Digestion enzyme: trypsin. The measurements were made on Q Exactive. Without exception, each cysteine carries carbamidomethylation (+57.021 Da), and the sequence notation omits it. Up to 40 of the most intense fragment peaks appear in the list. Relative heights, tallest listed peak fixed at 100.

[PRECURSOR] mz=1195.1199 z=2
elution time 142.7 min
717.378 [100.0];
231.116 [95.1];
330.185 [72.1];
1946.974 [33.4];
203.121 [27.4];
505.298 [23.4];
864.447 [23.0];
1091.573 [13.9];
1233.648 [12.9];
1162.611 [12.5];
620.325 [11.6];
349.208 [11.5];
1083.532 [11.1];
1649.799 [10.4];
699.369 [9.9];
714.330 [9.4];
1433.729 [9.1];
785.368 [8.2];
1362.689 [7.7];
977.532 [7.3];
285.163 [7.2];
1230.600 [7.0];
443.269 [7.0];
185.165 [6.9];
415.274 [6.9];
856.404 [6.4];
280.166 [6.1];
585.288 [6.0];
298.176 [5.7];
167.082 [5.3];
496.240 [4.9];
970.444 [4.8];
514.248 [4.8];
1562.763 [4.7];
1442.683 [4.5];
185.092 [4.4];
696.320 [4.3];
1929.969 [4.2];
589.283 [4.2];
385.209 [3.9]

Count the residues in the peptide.
Number of residues: 23.

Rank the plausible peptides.
VMVIPSLSEAEAANLFPN[+0.9840]GVTTK (confidence 99%)

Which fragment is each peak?
167.082 = int. PS-H2O | 185.092 = int. PS | 203.121 = a2 | 231.116 = b2 | 280.166 = int. IPS-H2O | 298.176 = int. IPS | 330.185 = b3 | 349.208 = y3 | 385.209 = int. PSLS | 415.274 = a4 | 443.269 = b4 | 505.298 = y5 | 514.248 = int. PSLSE | 585.288 = int. PSLSEA | 620.325 = y6 | 699.369 = y7-H2O | 717.378 = y7 | 864.447 = y8 | 977.532 = y9 | 1091.573 = y10 | 1162.611 = y11 | 1233.648 = y12 | 1362.689 = y13 | 1433.729 = y14 | 1562.763 = y15 | 1649.799 = y16 | 1946.974 = y19

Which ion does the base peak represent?
Assignment for m/z 717.378: y7, i.e. the last 7 residues (PNGVTTK), charge 1+.

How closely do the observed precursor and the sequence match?
m/z (calc) = 1195.1196; error = +0.2 ppm.